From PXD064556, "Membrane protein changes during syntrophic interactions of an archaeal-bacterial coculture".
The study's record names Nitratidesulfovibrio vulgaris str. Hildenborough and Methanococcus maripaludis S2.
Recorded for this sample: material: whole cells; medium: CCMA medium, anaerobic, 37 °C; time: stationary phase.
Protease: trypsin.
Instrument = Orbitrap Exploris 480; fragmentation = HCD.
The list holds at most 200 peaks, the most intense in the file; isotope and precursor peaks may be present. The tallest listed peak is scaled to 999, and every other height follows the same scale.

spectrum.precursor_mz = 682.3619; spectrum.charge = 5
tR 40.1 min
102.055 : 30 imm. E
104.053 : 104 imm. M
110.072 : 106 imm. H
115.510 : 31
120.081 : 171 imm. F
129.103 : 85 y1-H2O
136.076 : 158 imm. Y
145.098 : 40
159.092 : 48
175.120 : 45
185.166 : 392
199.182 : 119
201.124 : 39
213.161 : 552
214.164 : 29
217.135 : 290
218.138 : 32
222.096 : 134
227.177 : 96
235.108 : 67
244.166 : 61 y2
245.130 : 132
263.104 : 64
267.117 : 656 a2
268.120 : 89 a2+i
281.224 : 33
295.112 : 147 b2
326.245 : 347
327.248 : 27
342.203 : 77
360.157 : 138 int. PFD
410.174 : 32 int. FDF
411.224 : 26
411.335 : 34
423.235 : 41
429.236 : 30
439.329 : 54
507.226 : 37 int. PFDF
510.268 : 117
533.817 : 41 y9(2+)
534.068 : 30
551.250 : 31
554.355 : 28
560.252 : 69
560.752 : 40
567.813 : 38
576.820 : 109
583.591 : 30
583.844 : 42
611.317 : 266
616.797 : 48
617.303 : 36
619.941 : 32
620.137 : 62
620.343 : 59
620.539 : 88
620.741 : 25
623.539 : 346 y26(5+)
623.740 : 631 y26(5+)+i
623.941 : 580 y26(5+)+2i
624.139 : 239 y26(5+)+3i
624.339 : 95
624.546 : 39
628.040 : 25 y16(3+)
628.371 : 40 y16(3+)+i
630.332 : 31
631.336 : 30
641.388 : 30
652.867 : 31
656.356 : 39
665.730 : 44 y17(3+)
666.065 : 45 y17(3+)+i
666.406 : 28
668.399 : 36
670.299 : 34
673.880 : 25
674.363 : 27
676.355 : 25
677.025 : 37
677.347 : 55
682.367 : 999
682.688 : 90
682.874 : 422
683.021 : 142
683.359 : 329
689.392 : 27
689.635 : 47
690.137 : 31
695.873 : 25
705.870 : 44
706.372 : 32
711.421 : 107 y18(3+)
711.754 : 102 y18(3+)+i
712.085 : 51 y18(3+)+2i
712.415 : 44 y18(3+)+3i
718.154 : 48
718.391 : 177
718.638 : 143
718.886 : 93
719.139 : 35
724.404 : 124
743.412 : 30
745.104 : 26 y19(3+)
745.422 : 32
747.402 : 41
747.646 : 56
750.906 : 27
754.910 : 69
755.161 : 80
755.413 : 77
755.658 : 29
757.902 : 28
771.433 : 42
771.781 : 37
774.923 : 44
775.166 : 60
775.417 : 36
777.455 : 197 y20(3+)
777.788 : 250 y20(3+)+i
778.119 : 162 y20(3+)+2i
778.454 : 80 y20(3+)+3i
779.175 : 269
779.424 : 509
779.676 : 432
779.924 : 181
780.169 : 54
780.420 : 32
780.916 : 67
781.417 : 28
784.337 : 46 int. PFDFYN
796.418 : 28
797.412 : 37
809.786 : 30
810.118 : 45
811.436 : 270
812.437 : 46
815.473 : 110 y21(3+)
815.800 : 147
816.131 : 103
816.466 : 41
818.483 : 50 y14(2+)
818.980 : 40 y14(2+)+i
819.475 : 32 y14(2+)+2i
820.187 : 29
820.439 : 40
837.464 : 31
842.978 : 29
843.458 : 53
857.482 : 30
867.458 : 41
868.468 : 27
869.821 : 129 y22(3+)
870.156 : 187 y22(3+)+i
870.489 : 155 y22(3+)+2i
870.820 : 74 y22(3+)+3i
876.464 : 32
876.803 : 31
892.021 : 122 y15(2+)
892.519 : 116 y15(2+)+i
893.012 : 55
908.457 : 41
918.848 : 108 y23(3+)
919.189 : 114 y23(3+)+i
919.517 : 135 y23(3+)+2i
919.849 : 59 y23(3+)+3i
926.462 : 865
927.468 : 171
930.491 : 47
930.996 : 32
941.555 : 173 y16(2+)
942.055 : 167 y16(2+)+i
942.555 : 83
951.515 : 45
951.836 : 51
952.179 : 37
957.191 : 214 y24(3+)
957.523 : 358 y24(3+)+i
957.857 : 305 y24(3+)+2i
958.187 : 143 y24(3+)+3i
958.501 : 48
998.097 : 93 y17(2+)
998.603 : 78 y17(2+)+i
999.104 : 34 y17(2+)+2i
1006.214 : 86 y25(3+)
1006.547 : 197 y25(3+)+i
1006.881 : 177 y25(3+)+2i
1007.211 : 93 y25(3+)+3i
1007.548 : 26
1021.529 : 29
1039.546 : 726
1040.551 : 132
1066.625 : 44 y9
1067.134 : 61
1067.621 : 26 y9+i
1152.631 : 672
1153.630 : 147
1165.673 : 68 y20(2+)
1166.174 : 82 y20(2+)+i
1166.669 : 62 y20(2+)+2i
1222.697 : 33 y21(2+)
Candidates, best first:
1. MYPFDFYNPTHIVFGKDRLPEIDRLVPK (0.99)
Formula: C161H239N39O41S
Theoretical neutral mass: 3406.7536 Da
Backbone bonds with an ion: 15 of 27
Organism: Nitratidesulfovibrio vulgaris
Observed mass: 3406.773 Da
Residues whose order the peaks leave open: M1-Y2, G15-L19, P20-V26, P27-K28
Probably co-isolated: LVIIDSLTSTFR (2+), giving y1 175.120, b2 213.161, b3 326.245, y3 423.235, b4 439.329, y4 510.268, b5 554.355, y5 611.317, b6 641.388, y6 724.404, y7 811.436, y8 926.462, b9 942.555, y9 1039.546, y10 1152.631